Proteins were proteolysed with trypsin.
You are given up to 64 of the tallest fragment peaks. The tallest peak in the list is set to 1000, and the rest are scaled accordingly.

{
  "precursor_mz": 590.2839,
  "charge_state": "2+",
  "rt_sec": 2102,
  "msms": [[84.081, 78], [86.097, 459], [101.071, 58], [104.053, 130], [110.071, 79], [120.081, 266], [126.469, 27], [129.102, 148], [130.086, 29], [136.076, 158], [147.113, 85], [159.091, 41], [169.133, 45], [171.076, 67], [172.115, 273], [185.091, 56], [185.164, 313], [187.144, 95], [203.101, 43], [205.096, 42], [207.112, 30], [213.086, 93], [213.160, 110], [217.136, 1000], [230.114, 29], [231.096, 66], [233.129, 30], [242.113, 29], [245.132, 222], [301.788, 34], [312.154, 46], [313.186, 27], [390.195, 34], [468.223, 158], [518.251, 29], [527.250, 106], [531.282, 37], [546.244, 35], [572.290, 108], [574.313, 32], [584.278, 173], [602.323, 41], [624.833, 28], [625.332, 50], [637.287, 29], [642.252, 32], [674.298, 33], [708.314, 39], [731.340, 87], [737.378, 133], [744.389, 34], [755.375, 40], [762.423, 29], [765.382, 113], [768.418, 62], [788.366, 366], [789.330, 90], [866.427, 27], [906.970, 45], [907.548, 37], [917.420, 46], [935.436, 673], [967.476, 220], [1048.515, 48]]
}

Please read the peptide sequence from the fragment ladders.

Precursor m/z 590.2839 at 2+ works out to 1178.553 Da neutral mass.

y ions, from the C-terminus, starting at water plus a proton (19.018):
y1 147.113: +128.095 = K
y3 390.195: +243.082 = possibly D + Q, or E + N, or G + W
y4 527.250: +137.055 = H
y5 584.278: +57.028 = G
y6 731.340: +147.062 = F
y7 788.366: +57.026 = G
y8 935.436: +147.070 = F
y9 1048.515: +113.079 = L/I
The gap from the last y ion to the whole peptide (MH+) is 131.05, which corresponds to M

Together the steps give MLFGFGH[243.082]K, with each open stretch written as its mass. Mass does not tell L from I, so L stands for either.

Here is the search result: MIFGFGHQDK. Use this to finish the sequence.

243.082 Da is QD, whose residues add up to 243.086.
Peptide mass: 1178.554 Da (calculated).

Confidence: very strong, 99%
Ion assignments: y1 at 147.11; y3 at 390.20; y4 at 527.25; y5 at 584.28; y6 at 731.34; y7 at 788.37; y8 at 935.44; y8²⁺ at 468.22; y9 at 1048.52; b2 at 245.13; y1-H2O at 129.10; y1-NH3 at 130.09; y8-H2O at 917.42; a2 at 217.14; FG internal at 205.10; K-NH3 immonium at 84.08; L/I immonium at 86.10; Q immonium at 101.07; M immonium at 104.05; H immonium at 110.07; F immonium at 120.08